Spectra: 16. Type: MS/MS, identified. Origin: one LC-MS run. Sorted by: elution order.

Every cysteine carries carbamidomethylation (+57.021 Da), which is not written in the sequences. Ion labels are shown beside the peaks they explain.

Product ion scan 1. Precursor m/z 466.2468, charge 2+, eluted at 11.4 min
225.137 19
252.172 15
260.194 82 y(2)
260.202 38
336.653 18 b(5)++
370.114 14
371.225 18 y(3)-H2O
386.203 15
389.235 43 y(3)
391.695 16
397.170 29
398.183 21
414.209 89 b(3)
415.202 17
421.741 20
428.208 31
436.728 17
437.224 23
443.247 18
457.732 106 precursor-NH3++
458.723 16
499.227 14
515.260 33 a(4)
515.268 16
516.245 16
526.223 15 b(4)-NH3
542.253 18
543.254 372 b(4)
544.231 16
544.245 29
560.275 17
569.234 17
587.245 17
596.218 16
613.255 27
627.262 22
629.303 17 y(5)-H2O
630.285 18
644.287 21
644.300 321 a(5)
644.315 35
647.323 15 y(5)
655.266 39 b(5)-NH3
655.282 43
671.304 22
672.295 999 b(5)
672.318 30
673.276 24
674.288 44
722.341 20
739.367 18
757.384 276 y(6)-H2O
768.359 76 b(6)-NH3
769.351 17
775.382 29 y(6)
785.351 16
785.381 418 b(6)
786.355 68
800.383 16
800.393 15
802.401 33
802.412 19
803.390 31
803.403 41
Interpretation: RQEEELK
How sure: 99%
Chemical formula: C38H66N12O15 | Mass error: +2.1 ppm | Share of listed intensity explained: 74%

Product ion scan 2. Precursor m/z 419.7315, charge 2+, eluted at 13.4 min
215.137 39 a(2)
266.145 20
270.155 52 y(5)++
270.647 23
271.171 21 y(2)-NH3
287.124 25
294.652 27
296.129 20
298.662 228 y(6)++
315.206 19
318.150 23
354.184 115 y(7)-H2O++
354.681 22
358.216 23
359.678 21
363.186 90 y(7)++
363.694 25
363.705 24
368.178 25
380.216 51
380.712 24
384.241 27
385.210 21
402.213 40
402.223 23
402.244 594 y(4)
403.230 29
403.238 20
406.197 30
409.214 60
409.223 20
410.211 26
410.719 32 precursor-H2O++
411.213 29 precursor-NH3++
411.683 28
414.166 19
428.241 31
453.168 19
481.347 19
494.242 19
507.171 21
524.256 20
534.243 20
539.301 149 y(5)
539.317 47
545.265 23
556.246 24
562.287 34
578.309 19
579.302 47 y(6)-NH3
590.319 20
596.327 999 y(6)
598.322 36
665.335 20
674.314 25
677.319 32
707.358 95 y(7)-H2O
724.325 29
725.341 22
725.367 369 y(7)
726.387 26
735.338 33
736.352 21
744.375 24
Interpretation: LEGHGGLR
How sure: 99%
Chemical formula: C35H59N13O11 | Mass error: +3.3 ppm | Share of listed intensity explained: 69%

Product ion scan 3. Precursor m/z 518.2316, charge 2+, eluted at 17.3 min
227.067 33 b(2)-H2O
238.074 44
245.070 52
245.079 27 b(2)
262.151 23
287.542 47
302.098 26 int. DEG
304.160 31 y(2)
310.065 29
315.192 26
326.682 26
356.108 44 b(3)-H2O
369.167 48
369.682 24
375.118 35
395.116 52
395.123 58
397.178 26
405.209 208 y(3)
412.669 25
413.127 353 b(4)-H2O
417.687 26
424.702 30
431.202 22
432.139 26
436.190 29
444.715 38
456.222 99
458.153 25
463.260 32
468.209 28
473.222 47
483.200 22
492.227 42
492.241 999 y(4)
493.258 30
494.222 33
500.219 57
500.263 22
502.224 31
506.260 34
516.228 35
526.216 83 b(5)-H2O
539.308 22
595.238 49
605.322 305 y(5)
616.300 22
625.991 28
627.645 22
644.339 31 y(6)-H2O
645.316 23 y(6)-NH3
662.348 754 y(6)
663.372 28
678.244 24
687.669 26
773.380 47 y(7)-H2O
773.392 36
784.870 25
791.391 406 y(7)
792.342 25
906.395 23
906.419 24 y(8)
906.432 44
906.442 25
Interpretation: EDEGLSTER
How sure: 99%
Chemical formula: C40H66N12O20 | Mass error: -2.9 ppm | Share of listed intensity explained: 68%

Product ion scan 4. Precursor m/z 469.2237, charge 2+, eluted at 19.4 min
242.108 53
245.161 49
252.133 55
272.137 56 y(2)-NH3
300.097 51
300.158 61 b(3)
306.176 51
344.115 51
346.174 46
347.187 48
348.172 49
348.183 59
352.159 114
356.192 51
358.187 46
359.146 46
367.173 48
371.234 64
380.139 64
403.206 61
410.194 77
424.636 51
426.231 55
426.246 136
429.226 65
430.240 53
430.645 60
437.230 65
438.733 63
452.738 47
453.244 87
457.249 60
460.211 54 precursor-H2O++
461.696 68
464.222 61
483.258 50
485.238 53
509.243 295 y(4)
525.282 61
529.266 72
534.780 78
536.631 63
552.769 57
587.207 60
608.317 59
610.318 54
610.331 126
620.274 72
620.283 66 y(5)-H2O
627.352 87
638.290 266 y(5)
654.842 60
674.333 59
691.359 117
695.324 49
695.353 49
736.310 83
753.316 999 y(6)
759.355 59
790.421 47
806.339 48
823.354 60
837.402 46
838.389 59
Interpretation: ALDEYGNR
How sure: 90%
Chemical formula: C39H60N12O15 | Mass error: +2.9 ppm | Share of listed intensity explained: 33%

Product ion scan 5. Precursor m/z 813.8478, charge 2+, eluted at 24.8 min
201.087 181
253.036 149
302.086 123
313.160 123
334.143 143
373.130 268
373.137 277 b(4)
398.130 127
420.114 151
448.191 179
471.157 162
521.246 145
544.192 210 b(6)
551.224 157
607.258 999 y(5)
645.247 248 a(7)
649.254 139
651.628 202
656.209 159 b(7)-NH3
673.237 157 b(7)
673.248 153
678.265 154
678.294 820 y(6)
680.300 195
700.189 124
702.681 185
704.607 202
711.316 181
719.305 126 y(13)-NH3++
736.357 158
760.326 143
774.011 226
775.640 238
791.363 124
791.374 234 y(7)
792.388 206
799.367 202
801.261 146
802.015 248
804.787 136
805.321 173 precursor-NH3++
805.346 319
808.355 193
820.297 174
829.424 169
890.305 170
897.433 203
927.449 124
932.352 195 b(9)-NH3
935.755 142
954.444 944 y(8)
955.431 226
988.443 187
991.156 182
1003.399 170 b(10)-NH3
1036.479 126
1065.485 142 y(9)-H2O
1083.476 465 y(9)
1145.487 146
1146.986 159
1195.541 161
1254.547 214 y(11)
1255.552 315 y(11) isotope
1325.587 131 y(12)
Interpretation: GDEANGEYIATDEDK
How sure: 99%
Chemical formula: C66H99N17O31 | Mass error: +7.2 ppm | Share of listed intensity explained: 43%

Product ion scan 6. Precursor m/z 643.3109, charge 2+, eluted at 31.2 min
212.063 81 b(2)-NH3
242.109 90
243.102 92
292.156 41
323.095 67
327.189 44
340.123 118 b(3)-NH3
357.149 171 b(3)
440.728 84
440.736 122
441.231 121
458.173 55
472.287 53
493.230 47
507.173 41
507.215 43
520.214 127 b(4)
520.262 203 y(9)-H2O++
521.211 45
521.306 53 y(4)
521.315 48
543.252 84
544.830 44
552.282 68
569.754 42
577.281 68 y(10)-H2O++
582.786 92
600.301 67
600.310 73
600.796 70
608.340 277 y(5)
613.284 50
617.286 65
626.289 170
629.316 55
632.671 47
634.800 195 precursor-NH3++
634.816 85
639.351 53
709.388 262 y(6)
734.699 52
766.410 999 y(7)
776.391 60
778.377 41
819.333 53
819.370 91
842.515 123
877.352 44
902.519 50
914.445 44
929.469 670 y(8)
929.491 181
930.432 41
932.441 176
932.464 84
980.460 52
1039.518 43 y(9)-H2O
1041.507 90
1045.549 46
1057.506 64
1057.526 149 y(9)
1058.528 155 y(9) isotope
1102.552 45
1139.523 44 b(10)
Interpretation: NNQYGTSNFIK
How sure: 99%
Chemical formula: C56H84N16O19 | Mass error: -2.0 ppm | Share of listed intensity explained: 52%

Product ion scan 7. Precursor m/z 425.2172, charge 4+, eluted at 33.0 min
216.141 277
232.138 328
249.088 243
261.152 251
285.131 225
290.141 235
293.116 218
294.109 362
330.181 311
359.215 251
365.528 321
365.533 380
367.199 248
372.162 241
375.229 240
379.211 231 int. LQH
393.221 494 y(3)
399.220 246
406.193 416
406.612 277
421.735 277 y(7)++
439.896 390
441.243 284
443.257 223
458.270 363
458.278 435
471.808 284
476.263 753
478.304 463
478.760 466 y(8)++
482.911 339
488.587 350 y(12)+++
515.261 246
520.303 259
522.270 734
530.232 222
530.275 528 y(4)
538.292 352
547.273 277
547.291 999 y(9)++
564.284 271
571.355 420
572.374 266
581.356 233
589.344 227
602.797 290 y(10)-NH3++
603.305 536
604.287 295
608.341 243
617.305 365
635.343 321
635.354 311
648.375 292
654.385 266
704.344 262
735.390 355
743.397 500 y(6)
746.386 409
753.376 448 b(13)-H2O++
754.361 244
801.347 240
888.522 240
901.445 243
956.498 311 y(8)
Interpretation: AYELQHNVNVHFAR
How sure: 99%
Chemical formula: C76H112N24O21 | Mass error: -2.2 ppm | Share of listed intensity explained: 23%

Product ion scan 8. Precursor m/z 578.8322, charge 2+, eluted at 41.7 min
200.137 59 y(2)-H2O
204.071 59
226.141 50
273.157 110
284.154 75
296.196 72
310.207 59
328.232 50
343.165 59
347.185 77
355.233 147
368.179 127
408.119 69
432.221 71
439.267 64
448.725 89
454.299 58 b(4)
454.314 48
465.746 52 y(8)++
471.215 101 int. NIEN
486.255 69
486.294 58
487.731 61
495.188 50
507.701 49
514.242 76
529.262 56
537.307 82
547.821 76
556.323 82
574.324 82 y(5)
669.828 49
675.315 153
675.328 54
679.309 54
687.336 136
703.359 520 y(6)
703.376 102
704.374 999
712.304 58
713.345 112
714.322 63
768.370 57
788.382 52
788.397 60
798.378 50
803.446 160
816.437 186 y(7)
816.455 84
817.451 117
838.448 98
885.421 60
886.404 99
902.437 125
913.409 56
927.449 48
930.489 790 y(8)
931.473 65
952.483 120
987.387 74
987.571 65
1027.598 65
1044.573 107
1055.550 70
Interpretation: ILNIENIEAK
How sure: 90%
Chemical formula: C51H89N13O17 | Mass error: -0.1 ppm | Share of listed intensity explained: 26%

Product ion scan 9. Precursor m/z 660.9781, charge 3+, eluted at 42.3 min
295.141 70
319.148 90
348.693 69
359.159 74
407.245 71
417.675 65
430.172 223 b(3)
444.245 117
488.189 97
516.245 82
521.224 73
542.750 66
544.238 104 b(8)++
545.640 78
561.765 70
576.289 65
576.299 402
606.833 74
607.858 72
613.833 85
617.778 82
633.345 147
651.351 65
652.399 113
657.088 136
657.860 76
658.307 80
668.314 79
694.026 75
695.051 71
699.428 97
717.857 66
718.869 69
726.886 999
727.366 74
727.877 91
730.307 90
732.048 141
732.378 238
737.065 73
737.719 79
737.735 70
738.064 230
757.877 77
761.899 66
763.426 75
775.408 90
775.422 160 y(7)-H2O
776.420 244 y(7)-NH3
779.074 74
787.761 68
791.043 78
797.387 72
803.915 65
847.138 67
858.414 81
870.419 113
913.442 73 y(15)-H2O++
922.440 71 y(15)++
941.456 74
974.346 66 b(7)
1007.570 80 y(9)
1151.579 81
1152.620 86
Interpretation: HEYEYHDITDTAIFVK
How sure: 90%
Chemical formula: C91H129N21O29 | Mass error: -7.1 ppm | Share of listed intensity explained: 14%

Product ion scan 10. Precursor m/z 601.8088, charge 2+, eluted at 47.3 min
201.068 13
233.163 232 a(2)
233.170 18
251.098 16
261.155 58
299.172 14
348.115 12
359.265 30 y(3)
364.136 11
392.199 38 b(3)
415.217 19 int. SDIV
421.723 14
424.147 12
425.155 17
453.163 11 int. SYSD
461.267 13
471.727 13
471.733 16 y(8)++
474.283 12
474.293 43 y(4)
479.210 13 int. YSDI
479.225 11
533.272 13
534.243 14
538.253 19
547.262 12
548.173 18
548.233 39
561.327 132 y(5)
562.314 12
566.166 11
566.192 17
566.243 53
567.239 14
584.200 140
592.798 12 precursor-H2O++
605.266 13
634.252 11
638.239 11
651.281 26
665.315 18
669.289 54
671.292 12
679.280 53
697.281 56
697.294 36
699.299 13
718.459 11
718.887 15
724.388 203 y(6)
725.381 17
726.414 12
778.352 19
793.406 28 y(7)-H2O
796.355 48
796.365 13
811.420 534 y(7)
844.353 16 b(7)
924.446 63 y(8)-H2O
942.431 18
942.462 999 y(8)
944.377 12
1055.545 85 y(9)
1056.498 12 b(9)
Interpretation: FIMSYSDIVK
How sure: 99%
Chemical formula: C56H87N11O16S | Mass error: -1.9 ppm | Share of listed intensity explained: 70%

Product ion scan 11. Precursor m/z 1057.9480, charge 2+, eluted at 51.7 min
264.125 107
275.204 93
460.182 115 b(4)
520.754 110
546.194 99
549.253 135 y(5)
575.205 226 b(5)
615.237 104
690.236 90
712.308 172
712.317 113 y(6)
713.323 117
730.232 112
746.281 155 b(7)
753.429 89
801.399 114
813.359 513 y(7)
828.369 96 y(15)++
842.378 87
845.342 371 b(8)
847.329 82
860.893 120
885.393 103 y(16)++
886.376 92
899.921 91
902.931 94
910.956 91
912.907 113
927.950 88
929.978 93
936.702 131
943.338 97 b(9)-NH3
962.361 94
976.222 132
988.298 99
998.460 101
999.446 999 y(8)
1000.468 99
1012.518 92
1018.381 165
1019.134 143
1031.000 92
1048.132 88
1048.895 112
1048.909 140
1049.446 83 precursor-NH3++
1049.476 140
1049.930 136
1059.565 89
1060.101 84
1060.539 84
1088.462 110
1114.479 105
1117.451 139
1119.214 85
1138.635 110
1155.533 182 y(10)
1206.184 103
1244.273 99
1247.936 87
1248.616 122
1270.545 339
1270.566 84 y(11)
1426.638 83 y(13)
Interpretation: (pyro)-QYANDNGVDGVWTYDDATK
How sure: 99%
Chemical formula: C92H127N23O35 | Mass error: -2.4 ppm | Share of listed intensity explained: 38%

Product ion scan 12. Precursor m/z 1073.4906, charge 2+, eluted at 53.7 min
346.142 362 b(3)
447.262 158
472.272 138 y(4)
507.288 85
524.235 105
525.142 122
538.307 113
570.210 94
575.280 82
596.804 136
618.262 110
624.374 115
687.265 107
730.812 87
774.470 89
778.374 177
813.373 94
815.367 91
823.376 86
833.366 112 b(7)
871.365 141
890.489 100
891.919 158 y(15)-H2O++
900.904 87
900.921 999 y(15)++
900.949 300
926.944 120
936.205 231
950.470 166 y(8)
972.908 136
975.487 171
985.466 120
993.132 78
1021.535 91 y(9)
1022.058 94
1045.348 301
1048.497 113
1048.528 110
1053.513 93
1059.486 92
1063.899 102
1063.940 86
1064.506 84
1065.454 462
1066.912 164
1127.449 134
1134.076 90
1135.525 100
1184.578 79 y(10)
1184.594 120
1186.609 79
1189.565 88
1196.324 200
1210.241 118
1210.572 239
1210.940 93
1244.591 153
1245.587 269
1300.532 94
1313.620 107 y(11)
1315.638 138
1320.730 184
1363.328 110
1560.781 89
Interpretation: DMVPENFEYADYSLEPVK
How sure: 90%
Chemical formula: C97H140N20O33S | Mass error: +2.5 ppm | Share of listed intensity explained: 23%

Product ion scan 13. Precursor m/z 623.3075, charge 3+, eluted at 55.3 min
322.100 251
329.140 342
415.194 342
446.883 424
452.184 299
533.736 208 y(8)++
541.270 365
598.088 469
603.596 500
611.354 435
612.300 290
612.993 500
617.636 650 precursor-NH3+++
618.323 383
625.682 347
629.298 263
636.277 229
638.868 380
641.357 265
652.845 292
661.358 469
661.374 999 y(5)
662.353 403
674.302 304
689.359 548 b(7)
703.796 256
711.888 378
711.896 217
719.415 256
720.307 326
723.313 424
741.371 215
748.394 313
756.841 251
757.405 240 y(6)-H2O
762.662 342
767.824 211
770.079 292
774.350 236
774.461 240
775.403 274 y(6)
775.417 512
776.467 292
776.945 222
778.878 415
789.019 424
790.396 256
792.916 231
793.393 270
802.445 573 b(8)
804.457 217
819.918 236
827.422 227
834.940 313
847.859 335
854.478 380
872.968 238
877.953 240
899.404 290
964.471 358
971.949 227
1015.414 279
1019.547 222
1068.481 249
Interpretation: KAGIDFGLCMNPEFLR
How sure: 90%
Chemical formula: C83H130N22O23S2 | Mass error: -6.1 ppm | Share of listed intensity explained: 16%

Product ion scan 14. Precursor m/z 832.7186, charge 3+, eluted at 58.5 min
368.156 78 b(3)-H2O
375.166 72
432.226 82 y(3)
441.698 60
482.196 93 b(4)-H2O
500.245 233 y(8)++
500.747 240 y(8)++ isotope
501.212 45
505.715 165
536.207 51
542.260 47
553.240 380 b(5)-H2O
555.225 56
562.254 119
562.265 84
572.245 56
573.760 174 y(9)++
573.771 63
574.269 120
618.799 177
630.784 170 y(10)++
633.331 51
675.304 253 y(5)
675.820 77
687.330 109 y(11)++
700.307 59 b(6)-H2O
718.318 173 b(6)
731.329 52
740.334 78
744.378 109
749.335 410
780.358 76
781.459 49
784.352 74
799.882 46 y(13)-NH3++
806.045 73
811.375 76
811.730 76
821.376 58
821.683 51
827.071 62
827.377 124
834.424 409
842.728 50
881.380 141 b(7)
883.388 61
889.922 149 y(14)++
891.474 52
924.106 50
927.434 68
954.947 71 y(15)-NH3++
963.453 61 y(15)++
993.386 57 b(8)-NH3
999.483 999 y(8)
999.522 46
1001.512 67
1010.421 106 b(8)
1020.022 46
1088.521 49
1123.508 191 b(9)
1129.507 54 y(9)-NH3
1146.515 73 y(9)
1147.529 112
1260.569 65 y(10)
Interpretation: EQQNAFYEILNM(ox)PNLNEEQR
How sure: 99%
Chemical formula: C106H162N30O38S | Mass error: -1.9 ppm | Share of listed intensity explained: 53%

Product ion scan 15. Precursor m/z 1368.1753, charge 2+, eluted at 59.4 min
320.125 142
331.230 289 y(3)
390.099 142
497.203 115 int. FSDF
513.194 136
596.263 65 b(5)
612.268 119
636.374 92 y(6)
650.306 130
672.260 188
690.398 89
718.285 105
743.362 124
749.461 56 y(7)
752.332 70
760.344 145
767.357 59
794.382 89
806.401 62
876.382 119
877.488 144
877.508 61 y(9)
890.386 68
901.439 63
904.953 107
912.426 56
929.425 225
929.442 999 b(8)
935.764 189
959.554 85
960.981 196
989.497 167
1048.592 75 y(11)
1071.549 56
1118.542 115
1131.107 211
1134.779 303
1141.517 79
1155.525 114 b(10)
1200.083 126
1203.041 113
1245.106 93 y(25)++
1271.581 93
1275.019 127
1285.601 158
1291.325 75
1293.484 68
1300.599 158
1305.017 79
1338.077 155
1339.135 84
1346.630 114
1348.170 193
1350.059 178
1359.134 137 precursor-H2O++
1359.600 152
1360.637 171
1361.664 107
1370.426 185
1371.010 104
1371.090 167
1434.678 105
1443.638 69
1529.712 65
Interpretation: VFSDFYGIPEDTATGSGNGALAAYLAK
How sure: 90%
Chemical formula: C124H183N29O41 | Mass error: +8.6 ppm | Share of listed intensity explained: 24%

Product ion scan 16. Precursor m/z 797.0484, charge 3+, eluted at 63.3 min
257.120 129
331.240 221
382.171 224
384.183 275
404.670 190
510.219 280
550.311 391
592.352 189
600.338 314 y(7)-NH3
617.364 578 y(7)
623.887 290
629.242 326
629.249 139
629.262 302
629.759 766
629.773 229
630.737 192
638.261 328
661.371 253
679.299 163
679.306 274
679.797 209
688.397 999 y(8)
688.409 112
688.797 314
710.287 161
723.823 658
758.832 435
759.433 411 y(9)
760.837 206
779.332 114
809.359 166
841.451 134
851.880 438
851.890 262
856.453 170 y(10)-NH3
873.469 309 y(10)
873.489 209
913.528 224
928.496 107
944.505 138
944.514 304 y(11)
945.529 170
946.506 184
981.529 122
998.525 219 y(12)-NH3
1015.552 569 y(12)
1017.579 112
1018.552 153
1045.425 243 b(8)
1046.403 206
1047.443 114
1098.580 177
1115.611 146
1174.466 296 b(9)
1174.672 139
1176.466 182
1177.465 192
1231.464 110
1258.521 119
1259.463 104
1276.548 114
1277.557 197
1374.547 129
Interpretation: VPAFYCCFETVAANAAGASAALK
How sure: 90%
Chemical formula: C106H161N27O32S2 | Mass error: -0.4 ppm | Share of listed intensity explained: 27%

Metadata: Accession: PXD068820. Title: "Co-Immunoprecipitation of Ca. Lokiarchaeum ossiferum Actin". Species: Candidatus Lokiarchaeum ossiferum. Conditions of this sample: material: formaldehyde-crosslinked cell lysate; treatment: anti-Lokiactin antibody pull-down; extract: immunoprecipitation, on-bead digest. The peptides result from digestion with trypsin. The peptides were measured on timsTOF HT.